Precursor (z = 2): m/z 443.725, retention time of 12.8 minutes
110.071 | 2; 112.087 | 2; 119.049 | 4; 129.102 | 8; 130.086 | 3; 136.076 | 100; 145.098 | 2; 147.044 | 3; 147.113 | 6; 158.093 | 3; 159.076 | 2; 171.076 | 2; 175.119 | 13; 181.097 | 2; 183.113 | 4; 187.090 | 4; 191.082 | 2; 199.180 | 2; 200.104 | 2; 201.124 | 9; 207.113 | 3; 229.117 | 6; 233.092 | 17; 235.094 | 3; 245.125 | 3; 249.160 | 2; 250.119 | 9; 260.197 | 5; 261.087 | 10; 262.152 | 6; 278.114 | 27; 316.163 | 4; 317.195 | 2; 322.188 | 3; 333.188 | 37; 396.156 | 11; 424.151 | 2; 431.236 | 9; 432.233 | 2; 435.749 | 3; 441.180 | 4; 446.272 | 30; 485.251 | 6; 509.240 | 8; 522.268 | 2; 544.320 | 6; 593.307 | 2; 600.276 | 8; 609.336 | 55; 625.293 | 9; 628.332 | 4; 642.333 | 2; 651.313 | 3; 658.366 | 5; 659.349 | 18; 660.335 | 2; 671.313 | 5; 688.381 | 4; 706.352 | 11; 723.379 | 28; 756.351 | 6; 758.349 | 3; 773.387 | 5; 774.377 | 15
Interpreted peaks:
* 175.119 = y_1 +R
* 262.152 = y_2 +S
* 333.188 = y_3 +A
* 446.272 = y_4 +L
* 609.336 = y_5 +Y
* 723.379 = y_6 +N
* 278.114 = b_2 +YN
* 441.180 = b_3 +Y
* 625.293 = b_5 +LA
* 158.093 = y_1-NH3
* 245.125 = y_2-NH3
* 316.163 = y_3-NH3
* 706.352 = y_6-NH3
* 261.087 = b_2-NH3
* 424.151 = b_3-NH3
* 250.119 = a_2
* 159.076 = internal AS
* 112.087 = Imm-R-NH3
* 136.076 = Imm-Y
Candidate sequences:
1. YNYLASR (very high, 99%)
PTMs: none; Protein's organism: Homo sapiens; Observed mass: 885.435 Da

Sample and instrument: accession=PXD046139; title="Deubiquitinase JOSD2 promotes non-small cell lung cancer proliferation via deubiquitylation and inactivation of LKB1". Source species: Homo sapiens. Conditions of this sample: material: cell lysate affinity pull-down. Proteolysis was carried out with trypsin. Spectra were acquired by HCD fragmentation; the instrument was Q Exactive Plus.